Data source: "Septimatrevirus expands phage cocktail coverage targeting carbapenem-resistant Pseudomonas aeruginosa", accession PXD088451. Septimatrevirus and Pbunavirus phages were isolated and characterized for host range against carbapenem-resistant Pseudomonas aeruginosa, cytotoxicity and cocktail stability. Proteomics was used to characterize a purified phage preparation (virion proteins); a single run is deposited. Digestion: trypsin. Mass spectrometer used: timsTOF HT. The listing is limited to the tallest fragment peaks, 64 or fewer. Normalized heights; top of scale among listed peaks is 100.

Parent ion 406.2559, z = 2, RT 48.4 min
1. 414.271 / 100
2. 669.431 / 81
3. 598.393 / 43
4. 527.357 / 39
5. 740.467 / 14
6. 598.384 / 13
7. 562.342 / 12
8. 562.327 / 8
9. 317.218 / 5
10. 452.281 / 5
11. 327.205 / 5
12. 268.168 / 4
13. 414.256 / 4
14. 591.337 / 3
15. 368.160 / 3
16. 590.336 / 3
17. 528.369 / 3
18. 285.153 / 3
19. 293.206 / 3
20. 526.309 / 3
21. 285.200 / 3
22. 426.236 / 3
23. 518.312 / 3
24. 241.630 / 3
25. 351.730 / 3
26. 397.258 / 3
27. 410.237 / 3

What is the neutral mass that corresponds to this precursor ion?
The value is 810.497 Da, the product of (m/z − 1.00728) and 2.

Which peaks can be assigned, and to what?
317.218 (y3) | 414.271 (y4) | 527.357 (y5) | 598.393 (y6) | 669.431 (y7) | 740.467 (y8) | 285.153 (b4) | 268.168 (int(LPG)) | 327.205 (int(AAAL))

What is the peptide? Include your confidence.
AAAALPGLK
Confidence in the match: 99%
Lower-ranked matches: none

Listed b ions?
b4.

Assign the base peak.
Peak at m/z 414.271, assigned y4: the last 4 residues (PGLK), charge 1+.

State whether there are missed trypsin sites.
Zero missed sites.

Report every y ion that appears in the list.
y3, y4, y5, y6, y7 and y8.